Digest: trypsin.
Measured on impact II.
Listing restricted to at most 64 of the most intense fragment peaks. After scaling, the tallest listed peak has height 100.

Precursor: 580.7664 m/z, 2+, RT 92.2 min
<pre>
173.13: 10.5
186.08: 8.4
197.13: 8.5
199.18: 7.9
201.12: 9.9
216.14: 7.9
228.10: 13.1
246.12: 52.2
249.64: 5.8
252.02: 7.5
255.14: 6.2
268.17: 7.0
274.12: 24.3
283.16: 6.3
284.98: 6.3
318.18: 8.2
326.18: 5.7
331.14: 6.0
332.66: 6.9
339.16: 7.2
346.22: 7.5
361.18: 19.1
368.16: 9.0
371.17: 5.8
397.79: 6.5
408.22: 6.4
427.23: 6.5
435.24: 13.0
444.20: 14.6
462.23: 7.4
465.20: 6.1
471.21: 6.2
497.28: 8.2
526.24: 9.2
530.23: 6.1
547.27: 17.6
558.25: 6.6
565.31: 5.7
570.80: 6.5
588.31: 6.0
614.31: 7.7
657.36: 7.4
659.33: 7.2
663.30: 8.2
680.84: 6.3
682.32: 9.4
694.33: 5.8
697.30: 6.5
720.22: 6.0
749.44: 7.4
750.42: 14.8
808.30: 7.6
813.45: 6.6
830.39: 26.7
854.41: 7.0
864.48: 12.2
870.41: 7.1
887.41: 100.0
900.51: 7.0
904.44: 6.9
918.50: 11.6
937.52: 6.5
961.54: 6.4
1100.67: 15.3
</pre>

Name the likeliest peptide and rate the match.
SWGPWWGER, 95%

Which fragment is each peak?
{"361.18": "y3 +GER", "547.27": "y4 +W", "830.39": "y6 +PW", "887.41": "y7 +G", "274.12": "b2 +SW", "331.14": "b3 +G", "530.23": "y4-NH3", "246.12": "a2"}

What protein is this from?
Tubulointerstitial nephritis antigen-like (Tinagl1, Q99JR5), residues 425 to 433.

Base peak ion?
The peak at m/z 887.41 comes from y7, that is, the last 7 residues (GPWWGER), charge 1+.

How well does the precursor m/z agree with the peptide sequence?
Calculated m/z 580.7672 implies an error of -1.4 ppm.